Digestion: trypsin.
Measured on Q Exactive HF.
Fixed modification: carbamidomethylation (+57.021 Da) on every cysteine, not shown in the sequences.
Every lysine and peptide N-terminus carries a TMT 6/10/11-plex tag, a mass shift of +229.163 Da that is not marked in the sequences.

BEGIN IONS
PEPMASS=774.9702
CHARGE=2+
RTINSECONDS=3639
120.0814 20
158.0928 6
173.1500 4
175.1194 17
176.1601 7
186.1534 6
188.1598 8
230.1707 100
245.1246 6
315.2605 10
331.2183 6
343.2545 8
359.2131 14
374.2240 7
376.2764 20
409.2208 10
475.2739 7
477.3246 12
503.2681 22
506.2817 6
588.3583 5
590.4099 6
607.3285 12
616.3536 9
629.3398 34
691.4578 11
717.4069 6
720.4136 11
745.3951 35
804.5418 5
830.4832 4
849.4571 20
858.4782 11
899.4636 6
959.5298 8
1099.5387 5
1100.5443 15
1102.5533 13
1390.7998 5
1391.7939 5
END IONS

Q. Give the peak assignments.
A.
230.1707 intact tag
745.3951 b5+
503.2681 b3+
376.2764 y1+
477.3246 y2+
858.4782 b6+
691.4578 y4+
616.3536 b4+
959.5298 b7+
475.2739 a3+
374.2240 b2+
590.4099 y3+
588.3583 y8++
804.5418 y5+
830.4832 a6+

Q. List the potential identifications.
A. {"GSELEITLTK": "very strong, 99%"}